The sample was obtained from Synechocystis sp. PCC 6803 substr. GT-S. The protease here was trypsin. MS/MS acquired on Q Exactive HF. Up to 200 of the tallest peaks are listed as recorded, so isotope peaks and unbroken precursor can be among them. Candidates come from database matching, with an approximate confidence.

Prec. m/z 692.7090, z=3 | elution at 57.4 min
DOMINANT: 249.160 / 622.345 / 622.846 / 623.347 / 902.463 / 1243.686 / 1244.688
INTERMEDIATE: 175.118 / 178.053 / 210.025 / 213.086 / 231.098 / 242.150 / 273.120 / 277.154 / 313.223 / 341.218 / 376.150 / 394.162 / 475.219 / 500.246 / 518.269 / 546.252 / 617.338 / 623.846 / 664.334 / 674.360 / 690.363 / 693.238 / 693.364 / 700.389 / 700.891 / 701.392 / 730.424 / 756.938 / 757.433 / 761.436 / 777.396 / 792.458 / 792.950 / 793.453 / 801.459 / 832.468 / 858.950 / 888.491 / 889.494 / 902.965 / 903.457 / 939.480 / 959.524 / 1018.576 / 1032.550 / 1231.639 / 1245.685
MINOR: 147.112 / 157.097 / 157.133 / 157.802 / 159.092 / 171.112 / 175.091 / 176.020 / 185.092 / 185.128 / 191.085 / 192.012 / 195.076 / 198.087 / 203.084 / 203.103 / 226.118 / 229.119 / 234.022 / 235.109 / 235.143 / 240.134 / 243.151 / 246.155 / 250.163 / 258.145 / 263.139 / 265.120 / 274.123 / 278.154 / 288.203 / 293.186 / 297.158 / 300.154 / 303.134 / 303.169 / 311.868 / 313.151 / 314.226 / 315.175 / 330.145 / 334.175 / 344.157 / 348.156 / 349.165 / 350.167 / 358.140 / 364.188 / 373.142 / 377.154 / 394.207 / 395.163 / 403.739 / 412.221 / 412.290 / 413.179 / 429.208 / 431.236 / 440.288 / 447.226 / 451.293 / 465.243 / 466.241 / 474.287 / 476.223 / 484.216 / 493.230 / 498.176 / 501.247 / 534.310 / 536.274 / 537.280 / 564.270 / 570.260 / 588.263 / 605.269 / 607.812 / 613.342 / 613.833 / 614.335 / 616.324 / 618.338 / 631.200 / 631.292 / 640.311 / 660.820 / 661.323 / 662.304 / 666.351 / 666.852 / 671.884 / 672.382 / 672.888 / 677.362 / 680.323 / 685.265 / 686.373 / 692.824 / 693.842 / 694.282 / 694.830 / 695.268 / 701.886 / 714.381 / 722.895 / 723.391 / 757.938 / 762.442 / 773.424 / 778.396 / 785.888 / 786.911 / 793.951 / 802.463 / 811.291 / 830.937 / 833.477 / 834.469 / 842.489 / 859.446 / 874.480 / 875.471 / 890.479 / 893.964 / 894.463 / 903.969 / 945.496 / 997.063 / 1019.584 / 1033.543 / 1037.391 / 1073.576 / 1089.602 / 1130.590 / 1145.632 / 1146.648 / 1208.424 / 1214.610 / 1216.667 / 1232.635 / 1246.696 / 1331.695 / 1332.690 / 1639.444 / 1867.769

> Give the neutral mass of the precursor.
2075.105 Da, obtained as 3 × (m/z − 1.00728).

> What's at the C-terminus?
It is lysine (K).

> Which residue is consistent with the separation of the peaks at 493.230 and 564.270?
Spacing 71.040 -> alanine (A), residue mass 71.037.

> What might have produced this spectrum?
ETYVALGVPGASVAAGVQKMK
ID confidence: 99%

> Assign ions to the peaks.
622.345,y(13)++
622.846,y(13)++ 13C
1243.686,y(13)
1244.688,y(13) 13C
623.347,y(13)++ 13C2
376.150,b(3)-H2O
1245.685,y(13) 13C2
757.433,y(16)++ 13C
475.219,b(4)-H2O
700.891,y(15)++ 13C
546.252,b(5)-H2O
242.150,internal ALG
623.846,y(13)++ 13C3
792.458,y(17)++
832.468,y(8)
341.218,internal VALG
700.389,y(15)++
394.162,b(3)
756.938,y(16)++
761.436,y(7)
213.086,b(2)-H2O
1018.576,y(10)
231.098,b(2)
701.392,y(15)++ 13C2
377.154,b(3)-H2O 13C
833.477,y(8) 13C
757.938,y(16)++ 13C2
671.884,y(14)++
672.382,y(14)++ 13C
334.175,internal YVA
1019.584,y(10) 13C
412.221,internal PGASV
226.118,internal PGA
1246.696,y(13) 13C3
1146.648,y(12)
313.151,internal PGAS
476.223,b(4)-H2O 13C
493.230,b(4)
534.310,y(4)
203.103,a(2)
364.188,internal TYV
677.362,b(6)
564.270,b(5)
762.442,y(7) 13C
1089.602,y(11)
672.888,y(14)++ 13C2
395.163,b(3) 13C
536.274,a(5)
614.335,y(13)-NH3++ 13C
147.112,y(1)
613.833,y(13)-NH3++
258.145,internal ASV
240.134,internal ASV-H2O
278.154,y(2)
613.342,y(13)-H2O++
243.151,internal ALG 13C

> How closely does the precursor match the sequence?
Since the calculated m/z is 692.7101, the error works out to -1.6 ppm.